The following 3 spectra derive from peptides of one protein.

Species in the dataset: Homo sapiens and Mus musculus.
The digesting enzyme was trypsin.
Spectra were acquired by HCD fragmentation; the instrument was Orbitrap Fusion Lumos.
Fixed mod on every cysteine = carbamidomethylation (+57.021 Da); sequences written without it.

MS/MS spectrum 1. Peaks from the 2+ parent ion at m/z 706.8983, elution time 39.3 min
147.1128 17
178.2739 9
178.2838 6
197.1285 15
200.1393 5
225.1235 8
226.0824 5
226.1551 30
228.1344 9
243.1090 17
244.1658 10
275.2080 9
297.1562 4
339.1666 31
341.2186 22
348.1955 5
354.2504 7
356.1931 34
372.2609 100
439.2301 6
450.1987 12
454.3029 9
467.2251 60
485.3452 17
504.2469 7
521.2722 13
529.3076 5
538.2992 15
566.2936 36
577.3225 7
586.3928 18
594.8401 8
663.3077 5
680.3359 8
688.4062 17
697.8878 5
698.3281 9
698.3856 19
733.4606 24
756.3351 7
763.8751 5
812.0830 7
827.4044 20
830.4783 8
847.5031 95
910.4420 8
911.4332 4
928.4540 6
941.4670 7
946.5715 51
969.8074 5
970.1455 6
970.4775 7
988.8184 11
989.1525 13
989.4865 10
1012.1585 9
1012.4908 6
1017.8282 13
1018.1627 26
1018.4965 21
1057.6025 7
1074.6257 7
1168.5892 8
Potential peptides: {"[-17.0265]-QLNQVNFTLPKK": "99%"}
Matched peaks: 147.11 (y1 +K), 275.21 (y2 +K), 372.26 (y3 +P), 485.35 (y4 +L), 586.39 (y5 +T), 733.46 (y6 +F), 847.50 (y7 +N), 946.57 (y8 +V), 1074.63 (y9 +Q), 594.84 (y10++ +N), 225.12 (b2 +[-17.0265]-QL), 339.17 (b3 +N), 467.23 (b4 +Q), 566.29 (b5 +V), 680.34 (b6 +N), 827.40 (b7 +F), 928.45 (b8 +T), 354.25 (y3-H2O), 830.48 (y7-NH3), 1057.60 (y9-NH3), 529.31 (y9-NH3++), 450.20 (b4-NH3), 663.31 (b6-NH3), 910.44 (b8-H2O), 911.43 (b8-NH3), 197.13 (a2), 439.23 (a4), 538.30 (a5), 697.89 (p-H2O++), 698.39 (p-NH3++), 200.14 (internal LN-CO), 226.16 (internal PK), 228.13 (internal LN), 243.11 (internal NQ), 356.19 (internal LNQ)

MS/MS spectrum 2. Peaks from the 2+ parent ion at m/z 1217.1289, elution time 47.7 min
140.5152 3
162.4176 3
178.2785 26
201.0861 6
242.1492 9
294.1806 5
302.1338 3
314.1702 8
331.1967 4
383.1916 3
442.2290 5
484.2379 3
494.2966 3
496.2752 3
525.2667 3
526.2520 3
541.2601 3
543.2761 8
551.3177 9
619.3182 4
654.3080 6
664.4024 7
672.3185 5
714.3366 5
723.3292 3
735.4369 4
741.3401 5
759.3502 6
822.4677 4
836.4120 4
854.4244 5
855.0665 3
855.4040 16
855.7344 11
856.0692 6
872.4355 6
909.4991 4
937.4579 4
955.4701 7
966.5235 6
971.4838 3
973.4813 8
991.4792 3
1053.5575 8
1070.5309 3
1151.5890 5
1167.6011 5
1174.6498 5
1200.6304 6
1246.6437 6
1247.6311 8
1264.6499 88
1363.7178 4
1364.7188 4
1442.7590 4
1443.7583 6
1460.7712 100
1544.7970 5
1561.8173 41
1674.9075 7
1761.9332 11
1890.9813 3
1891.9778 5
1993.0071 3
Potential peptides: {"AELQTESLTPVPNSGSSALGSLFK": "99%"}
Matched peaks: 294.18 (y2 +FK), 494.30 (y4 +SL), 551.32 (y5 +G), 664.40 (y6 +L), 735.44 (y7 +A), 822.47 (y8 +S), 909.50 (y9 +S), 966.52 (y10 +G), 1053.56 (y11 +S), 1167.60 (y12 +N), 1264.65 (y13 +P), 1363.72 (y14 +V), 1460.77 (y15 +P), 1561.82 (y16 +T), 1674.91 (y17 +L), 1761.93 (y18 +S), 1890.98 (y19 +E), 201.09 (b2 +AE), 314.17 (b3 +L), 442.23 (b4 +Q), 543.28 (b5 +T), 672.32 (b6 +E), 759.35 (b7 +S), 872.44 (b8 +L), 973.48 (b9 +T), 1070.53 (b10 +P), 1246.64 (y13-H2O), 1247.63 (y13-NH3), 1442.76 (y15-H2O), 1544.80 (y16-NH3), 525.27 (b5-H2O), 526.25 (b5-NH3), 654.31 (b6-H2O), 741.34 (b7-H2O), 854.42 (b8-H2O), 855.40 (b8-NH3), 955.47 (b9-H2O), 1151.59 (b11-H2O), 242.15 (internal LQ), 1364.72 (y14 M+1), 1443.76 (y15-H2O M+1), 1891.98 (y19 M+1)

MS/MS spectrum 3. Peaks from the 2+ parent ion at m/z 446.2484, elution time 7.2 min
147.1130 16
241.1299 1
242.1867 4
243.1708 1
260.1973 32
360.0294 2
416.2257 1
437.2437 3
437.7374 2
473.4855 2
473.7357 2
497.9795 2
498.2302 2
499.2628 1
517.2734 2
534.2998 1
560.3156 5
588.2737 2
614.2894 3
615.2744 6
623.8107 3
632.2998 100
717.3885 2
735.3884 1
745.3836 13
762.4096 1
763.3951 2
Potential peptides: {"RTASTDLK": "99%"}
Matched peaks: 147.11 (y1 +K), 260.20 (y2 +L), 735.39 (y7), 416.23 (b4), 517.27 (b5 +T), 632.30 (b6 +D), 745.38 (b7 +L), 242.19 (y2-H2O), 243.17 (y2-NH3), 241.13 (b2-NH3), 499.26 (b5-H2O), 614.29 (b6-H2O), 615.27 (b6-NH3), 717.39 (a7), 437.24 (p-H2O++), 437.74 (p-NH3++)

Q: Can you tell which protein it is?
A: Rab11 family-interacting protein 1 (RAB11FIP1, Q6WKZ4, Homo sapiens).

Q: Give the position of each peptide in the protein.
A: RTASTDLK (277-284), QLNQVNFTLPKK (285-296), AELQTESLTPVPNSGSSALGSLFK (634-657).

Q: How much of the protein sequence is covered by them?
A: Out of 1283 residues, 44; that is 3%.